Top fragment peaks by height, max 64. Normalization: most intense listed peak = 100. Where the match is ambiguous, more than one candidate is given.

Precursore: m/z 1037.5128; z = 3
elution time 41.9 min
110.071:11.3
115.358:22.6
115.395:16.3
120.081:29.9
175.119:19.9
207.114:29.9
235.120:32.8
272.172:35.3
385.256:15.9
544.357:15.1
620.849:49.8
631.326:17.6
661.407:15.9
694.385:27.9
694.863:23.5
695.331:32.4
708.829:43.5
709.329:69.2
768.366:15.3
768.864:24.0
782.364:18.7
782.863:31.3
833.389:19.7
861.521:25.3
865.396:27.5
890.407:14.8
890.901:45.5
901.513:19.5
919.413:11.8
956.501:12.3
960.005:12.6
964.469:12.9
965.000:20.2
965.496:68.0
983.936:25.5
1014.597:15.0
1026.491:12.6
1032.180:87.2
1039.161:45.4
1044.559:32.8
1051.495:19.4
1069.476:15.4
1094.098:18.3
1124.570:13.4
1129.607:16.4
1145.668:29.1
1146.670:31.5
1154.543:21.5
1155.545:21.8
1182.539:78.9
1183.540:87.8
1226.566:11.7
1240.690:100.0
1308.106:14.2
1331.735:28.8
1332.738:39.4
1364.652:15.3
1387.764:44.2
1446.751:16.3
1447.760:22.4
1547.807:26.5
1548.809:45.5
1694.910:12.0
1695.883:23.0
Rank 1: FGGFGRQDVSMPHFTDGEGNLSLYLLPR - near certain, 99%
Mods: none
Formula: C140H208N38O41S
Precursor mass error: +2.8 ppm
Intensity explained: 46%
Bond coverage: 14 of 27
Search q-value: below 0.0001
Protein match: 1,4-alpha-glucan branching enzyme (Amuc_1751, B2UML3)
Measured neutral mass: 3109.517 Da
Fragment assignments:
175.119  y1
272.172  y2
385.256  y3
661.407  y5
861.521  y7
1145.668  y10
1331.735  y12
1446.751  y13
1547.807  y14
965.000  y17 2+
865.396  b8
964.469  b9
1051.495  b10
1182.539  b11
708.829  b13 2+
782.364  b14 2+
890.407  b16 2+
1154.543  a11
110.071  imm H
120.081  imm F
709.329  b13 2+ 13C
782.863  b14 2+ 13C
1146.670  y10 13C
1155.545  a11 13C
1183.540  b11 13C
1332.738  y12 13C
1447.760  y13 13C
1548.809  y14 13C
Looks chimeric with: SFDGNGNYAVGISDQSIFPEIELDQIKR [z=3] - y4 544.357, y7 901.513, y8 1014.597, y10 1240.690, y11 1387.764

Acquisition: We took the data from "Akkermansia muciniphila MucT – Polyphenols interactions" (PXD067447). The specimen is from Akkermansia muciniphila ATCC BAA-835. Protein digestion was performed with trypsin. Fragmentation: HCD; instrument: Orbitrap Exploris 480.